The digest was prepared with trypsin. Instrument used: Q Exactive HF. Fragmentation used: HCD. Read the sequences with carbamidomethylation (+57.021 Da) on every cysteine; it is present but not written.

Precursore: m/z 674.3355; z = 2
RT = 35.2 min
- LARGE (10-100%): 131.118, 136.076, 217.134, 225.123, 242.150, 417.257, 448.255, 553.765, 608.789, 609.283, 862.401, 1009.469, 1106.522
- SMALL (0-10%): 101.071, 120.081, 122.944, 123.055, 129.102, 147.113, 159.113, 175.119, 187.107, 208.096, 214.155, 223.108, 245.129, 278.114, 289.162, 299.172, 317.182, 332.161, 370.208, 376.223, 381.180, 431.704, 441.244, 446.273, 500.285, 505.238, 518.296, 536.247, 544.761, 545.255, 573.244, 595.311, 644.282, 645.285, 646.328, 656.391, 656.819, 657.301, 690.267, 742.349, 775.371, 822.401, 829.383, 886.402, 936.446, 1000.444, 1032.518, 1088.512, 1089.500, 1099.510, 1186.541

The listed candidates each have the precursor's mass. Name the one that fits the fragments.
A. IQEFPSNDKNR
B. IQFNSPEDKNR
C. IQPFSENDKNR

C
Number of matched b and y ions: 7 for A, 6 for B and 12 for C.

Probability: 99%
Peak assignments: 101.071 [imm(Q)] | 120.081 [imm(F)] | 175.119 [y1] | 214.155 [a2] | 217.134 [int(PF-CO)] | 225.123 [b2-NH3] | 242.150 [b2] | 245.129 [int(PF)] | 289.162 [y2] | 332.161 [int(PFS)] | 417.257 [y3] | 431.704 [y7 2+] | 505.238 [y8 2+] | 544.761 [y9-H2O 2+] | 545.255 [y9-NH3 2+] | 553.765 [y9 2+] | 608.789 [y10-H2O 2+] | 609.283 [y10-NH3 2+] | 646.328 [y5] | 775.371 [y6] | 862.401 [y7] | 1009.469 [y8] | 1088.512 [y9-H2O] | 1089.500 [y9-NH3] | 1106.522 [y9]